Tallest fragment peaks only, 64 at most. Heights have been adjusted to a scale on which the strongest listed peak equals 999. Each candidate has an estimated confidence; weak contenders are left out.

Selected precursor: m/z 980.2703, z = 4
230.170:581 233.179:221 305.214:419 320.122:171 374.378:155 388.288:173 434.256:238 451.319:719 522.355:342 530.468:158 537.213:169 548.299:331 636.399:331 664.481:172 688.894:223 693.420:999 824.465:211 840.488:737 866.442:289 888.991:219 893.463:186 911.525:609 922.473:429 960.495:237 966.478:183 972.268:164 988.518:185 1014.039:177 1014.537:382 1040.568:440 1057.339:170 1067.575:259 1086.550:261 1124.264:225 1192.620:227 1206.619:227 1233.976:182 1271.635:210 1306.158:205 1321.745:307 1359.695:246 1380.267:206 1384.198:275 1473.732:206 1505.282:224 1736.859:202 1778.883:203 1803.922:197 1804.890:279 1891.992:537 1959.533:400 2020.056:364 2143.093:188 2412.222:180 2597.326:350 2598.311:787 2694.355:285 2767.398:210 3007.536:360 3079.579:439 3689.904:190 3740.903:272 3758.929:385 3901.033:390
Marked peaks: none made
Peptide call: no peptide assigned
Observed mass: 3917.052 Da

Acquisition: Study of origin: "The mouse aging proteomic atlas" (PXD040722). This one is from Mus musculus. Tissue pulverised in liquid nitrogen; whole-tissue lysate in Laemmli buffer or low-soluble fraction after SDS/water washes; S-Trap trypsin digestion, TMT16plex labelling, high-pH RP fractionation; nano-LC C18 on Orbitrap Fusion Lumos, positive DDA. Experimental condition: strain: C57BL/6J; genotype: wild type; mixed in run: ages 6, 15, 24 and 30 months. Proteolytic enzyme: trypsin. Mass spectrometer: Orbitrap Fusion Lumos.